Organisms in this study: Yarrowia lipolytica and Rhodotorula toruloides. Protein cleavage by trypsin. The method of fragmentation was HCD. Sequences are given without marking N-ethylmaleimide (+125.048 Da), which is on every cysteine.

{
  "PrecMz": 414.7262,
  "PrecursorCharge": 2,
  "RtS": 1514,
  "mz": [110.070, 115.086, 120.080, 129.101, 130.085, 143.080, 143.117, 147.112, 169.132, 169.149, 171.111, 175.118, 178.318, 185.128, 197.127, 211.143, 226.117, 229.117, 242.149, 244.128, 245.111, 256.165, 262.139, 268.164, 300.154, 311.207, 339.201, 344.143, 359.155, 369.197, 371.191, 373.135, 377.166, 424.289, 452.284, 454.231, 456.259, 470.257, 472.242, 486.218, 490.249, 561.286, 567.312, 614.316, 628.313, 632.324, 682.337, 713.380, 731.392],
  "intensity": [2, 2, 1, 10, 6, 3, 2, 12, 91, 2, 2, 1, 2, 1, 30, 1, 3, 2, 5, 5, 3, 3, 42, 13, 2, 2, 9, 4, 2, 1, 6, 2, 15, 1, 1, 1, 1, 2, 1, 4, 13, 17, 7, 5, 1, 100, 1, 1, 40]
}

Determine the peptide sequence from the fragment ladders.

The precursor ion at m/z 414.7262 carries charge 2+, so its neutral mass is 827.438 Da.

y ladder, read from the C-terminal end, beginning with water plus a proton (19.018):
y1 147.112: +128.094 = K
y2 262.139: +115.027 = D
y3 377.166: +115.027 = D
y4 490.249: +113.083 = L/I
y5 561.286: +71.037 = A
y6 632.324: +71.038 = A
y7 731.392: +99.068 = V
Subtract the last y ion from the whole peptide (MH+): 97.05 = P

b ions: N-terminus first, starting mass one proton (1.007):
b2 197.127: +196.120 = maybe P + V; order not shown
b3 268.164: +71.037 = A
b4 339.201: +71.037 = A
b5 452.284: +113.083 = L/I
b6 567.312: +115.028 = D
b7 682.337: +115.025 = D
Delta mass, final b ion to full peptide (MH+ minus water): 128.10 = K

Calculated mass 827.439 Da; matched peptide PVAALDDK. The ladders do not distinguish L from I.

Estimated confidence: 99%
Peak annotations:
| m/z | ion |
|---|---|
| 115.09 | internal AA-CO |
| 129.10 | y1-H2O |
| 130.09 | y1-NH3 |
| 143.08 | internal AA |
| 143.12 | internal VA-CO |
| 147.11 | y1 |
| 169.13 | a2 |
| 171.11 | internal VA |
| 185.13 | internal AL |
| 197.13 | b2 |
| 229.12 | internal LD |
| 242.15 | internal VAA |
| 244.13 | y2-H2O |
| 245.11 | y2-NH3 |
| 256.17 | internal AAL |
| 262.14 | y2 |
| 268.16 | b3 |
| 300.15 | internal ALD |
| 311.21 | a4 |
| 339.20 | b4 |
| 344.14 | internal LDD |
| 359.16 | y3-H2O |
| 371.19 | internal AALD |
| 377.17 | y3 |
| 424.29 | a5 |
| 452.28 | b5 |
| 472.24 | y4-H2O |
| 490.25 | y4 |
| 561.29 | y5 |
| 567.31 | b6 |
| 614.32 | y6-H2O |
| 632.32 | y6 |
| 682.34 | b7 |
| 713.38 | y7-H2O |
| 731.39 | y7 |